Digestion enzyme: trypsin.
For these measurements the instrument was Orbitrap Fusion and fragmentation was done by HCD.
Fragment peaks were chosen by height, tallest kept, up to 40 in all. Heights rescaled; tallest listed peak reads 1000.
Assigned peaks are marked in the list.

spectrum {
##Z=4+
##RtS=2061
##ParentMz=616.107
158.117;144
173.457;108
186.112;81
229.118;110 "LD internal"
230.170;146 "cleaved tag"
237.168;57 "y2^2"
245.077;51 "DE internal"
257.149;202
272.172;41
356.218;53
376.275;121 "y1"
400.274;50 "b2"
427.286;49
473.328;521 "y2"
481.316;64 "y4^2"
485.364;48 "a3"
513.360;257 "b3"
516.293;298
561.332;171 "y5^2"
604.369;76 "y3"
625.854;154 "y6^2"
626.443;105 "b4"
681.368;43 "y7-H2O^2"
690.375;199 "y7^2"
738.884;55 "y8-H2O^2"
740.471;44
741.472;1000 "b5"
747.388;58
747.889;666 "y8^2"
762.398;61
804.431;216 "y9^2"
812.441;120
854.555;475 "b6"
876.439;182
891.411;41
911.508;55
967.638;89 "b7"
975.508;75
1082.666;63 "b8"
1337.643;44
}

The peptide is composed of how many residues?
Residue count: 15.

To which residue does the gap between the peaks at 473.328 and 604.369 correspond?
A gap of 131.041 fits methionine (M), residue mass 131.040.

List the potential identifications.
(+229.16)-LGILDLLDEEC(+57.02)K(+229.16)MPK(+229.16)
Confidence in the match: 99%

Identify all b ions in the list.
b2, b3, b4, b5, b6, b7 and b8.

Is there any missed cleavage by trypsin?
The count is 1, after K12.

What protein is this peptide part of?
Unconventional myosin-Va (MYO5A, Q9Y4I1), residues 503 to 517.

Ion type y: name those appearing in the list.
y1, y2, y3, y4, y5, y6, y7, y8 and y9.